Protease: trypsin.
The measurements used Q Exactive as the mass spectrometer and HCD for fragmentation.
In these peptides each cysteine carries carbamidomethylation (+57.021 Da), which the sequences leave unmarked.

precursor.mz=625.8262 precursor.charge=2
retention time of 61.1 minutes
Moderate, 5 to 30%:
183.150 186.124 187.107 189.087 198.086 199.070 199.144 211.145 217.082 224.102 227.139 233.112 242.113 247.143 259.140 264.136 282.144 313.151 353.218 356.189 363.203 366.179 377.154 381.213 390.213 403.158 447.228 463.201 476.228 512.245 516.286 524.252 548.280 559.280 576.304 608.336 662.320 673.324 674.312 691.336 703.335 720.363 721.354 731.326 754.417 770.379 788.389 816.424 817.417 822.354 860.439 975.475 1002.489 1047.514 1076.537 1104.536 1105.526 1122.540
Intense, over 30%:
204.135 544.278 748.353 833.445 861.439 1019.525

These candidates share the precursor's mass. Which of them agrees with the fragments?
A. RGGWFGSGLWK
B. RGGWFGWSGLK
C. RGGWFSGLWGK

C. Matched b and y ions: 2 for A, 1 for B and 7 for C.

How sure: firm, 99%
Assigned peaks: y2-H2O (186.12), y2-NH3 (187.11), y2 (204.14), y3 (390.21), b6-H2O (673.32), b6-NH3 (674.31), b6 (691.34), b7-NH3 (731.33), b7 (748.35), a8 (833.45), b8 (861.44), a9 (1019.53), b9 (1047.51), y10-H2O (1076.54), b10 (1104.54)